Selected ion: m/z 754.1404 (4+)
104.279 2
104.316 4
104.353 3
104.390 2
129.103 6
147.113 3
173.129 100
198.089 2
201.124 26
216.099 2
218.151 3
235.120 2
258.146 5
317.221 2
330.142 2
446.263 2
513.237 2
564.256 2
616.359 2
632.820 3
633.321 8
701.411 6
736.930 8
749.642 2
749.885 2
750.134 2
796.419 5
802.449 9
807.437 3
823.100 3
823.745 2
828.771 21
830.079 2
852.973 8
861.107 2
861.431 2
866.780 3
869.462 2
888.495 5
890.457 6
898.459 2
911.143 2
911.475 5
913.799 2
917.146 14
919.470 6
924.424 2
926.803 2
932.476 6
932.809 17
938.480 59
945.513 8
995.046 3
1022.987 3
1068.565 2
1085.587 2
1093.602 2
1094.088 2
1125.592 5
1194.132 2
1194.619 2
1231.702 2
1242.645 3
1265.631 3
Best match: SLGSANPHNM(+15.99)VNATMAGLTSLKRAEEVAK, very strong, 99%
Elemental formula: C125H213N39O43S2
Calculated mass: 3012.5121 Da
Precursor error: +6.8 ppm
Observed mass: 3012.532 Da
Explained peaks:
104.279 2 unassigned
104.316 4 unassigned
104.353 3 unassigned
104.390 2 unassigned
129.103 6 y1-H2O
147.113 3 y1
173.129 100 a2
198.089 2 int GSA-H2O
201.124 26 b2
216.099 2 int GSA
218.151 3 y2
235.120 2 int PH
258.146 5 b3
317.221 2 y3
330.142 2 int GSAN
446.263 2 y4
513.237 2 b10++
564.256 2 unassigned
616.359 2 y11++
632.820 3 unassigned
633.321 8 unassigned
701.411 6 y13++
736.930 8 y14++
749.642 2 parent-H2O++++
749.885 2 parent-NH3++++
750.134 2 parent-NH3++++ M+1
796.419 5 y22+++
802.449 9 y7
807.437 3 unassigned
823.100 3 unassigned
823.745 2 unassigned
828.771 21 y23+++
830.079 2 unassigned
852.973 8 y16++
861.107 2 unassigned
861.431 2 unassigned
866.780 3 y24+++
869.462 2 unassigned
888.495 5 y17++
890.457 6 y25+++
898.459 2 unassigned
911.143 2 unassigned
911.475 5 unassigned
913.799 2 unassigned
917.146 14 unassigned
919.470 6 y26+++
924.424 2 unassigned
926.803 2 unassigned
932.476 6 unassigned
932.809 17 b27+++
938.480 59 y27+++
945.513 8 y18++
995.046 3 y19++
1022.987 3 unassigned
1068.565 2 y20++
1085.587 2 unassigned
1093.602 2 unassigned
1094.088 2 unassigned
1125.592 5 y21++
1194.132 2 y22++
1194.619 2 unassigned
1231.702 2 y11
1242.645 3 y23++
1265.631 3 unassigned

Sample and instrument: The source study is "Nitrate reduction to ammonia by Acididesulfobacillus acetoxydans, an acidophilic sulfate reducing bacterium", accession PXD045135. The sample material stems from Acididesulfobacillus acetoxydans. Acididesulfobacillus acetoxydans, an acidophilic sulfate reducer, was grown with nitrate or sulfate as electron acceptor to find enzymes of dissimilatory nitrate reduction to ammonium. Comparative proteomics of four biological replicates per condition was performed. Sample conditions: strain: DSM 29876; material: cells; medium: anoxic basal medium with glycerol and yeast extract; time: mid-exponential phase; treatment: sulfate as electron acceptor (20 mM sulfate). Enzymatic digestion was performed using trypsin. Instrument and fragmentation method: Orbitrap Exploris 480, HCD.